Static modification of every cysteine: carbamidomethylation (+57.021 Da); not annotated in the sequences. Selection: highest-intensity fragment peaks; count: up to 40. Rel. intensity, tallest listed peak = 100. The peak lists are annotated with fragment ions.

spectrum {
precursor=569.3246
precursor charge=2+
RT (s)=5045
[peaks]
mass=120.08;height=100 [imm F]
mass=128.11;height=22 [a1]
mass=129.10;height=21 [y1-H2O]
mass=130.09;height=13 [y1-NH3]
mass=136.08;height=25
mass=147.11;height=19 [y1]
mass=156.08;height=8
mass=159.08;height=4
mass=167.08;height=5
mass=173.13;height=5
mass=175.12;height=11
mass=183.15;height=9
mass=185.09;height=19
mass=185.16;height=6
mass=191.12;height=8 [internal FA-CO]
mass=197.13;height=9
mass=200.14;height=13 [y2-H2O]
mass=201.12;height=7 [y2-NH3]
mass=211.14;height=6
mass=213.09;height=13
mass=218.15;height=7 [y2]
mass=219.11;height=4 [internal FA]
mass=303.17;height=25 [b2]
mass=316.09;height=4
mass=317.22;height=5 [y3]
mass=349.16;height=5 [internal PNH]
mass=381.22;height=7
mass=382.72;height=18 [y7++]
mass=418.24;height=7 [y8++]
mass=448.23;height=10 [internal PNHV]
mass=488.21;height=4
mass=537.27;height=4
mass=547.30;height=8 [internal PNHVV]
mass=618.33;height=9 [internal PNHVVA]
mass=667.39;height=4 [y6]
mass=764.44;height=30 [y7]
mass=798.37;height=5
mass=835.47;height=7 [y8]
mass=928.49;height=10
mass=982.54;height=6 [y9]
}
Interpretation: [Acetyl]-IFAPNHVVAK 0.85
PTMs: acetylation on the N-terminus
Chemical formula: C54H84N14O13
Calculated mass: 1136.6342 Da
Backbone bonds with an ion: 7 of 9
Source protein: Large ribosomal subunit protein eL20 (RPL18A, Q02543)
Residues: 32-41
Organism: Homo sapiens
Order not shown by the fragments: N5-V7

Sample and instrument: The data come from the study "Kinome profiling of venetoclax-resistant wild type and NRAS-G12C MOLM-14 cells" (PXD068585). The sample was prepared from Homo sapiens. The study asks how acute myeloid leukemia cells become resistant to venetoclax and gilteritinib, with RAS pathway stimulation as the suspected cause. Kinome profiling by multiplexed kinase inhibitor bead enrichment compared MOLM-14 cells with wild type or G12C-mutant NRAS, either treatment-naive or venetoclax resistant. Proteins were subjected to digestion with trypsin. The instrument was Q Exactive HF, and the fragmentation method was HCD.